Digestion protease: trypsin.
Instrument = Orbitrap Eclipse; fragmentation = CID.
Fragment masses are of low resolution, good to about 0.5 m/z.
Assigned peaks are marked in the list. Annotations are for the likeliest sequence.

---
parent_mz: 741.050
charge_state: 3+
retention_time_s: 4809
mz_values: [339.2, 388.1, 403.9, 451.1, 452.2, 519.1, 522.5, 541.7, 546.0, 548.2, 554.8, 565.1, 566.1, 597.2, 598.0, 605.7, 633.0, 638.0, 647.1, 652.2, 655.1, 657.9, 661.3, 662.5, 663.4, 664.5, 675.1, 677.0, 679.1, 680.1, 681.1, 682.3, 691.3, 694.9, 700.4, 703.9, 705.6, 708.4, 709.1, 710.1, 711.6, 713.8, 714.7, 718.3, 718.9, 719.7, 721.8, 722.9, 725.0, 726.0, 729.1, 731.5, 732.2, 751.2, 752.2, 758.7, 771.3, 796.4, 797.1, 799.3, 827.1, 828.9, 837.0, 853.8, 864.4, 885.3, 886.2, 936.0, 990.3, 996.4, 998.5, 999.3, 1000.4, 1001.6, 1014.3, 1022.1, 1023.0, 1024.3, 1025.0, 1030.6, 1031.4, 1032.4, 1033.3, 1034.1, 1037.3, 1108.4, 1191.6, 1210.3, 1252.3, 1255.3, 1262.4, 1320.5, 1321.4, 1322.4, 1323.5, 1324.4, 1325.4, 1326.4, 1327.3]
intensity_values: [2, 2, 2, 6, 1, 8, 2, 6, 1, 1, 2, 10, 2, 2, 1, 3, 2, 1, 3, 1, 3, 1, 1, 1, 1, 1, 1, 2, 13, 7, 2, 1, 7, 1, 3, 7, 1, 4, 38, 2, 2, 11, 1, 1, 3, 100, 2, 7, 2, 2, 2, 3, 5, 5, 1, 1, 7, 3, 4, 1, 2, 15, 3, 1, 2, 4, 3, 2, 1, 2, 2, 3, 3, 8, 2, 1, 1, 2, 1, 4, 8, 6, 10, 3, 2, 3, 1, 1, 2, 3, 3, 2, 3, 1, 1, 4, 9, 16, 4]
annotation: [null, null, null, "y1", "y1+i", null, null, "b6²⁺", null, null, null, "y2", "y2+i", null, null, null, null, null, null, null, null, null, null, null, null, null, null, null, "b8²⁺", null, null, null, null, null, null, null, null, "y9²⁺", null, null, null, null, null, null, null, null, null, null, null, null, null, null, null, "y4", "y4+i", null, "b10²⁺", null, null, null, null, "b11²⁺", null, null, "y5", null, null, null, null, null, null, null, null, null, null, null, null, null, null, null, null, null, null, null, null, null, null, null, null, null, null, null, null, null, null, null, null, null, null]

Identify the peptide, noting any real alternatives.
{"(tmtpro)-TRDEFEQM(ox)IADNK(tmtpro)": "high"}

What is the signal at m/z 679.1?
mz=679.1; ion=b8²⁺; description=the first 8 residues (TRDEFEQM), charge 2+

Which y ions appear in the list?
y1, y2, y4, y5 and y9.

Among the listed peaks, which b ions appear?
b6, b8, b10 and b11.

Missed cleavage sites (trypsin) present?
1, C-terminal to R2.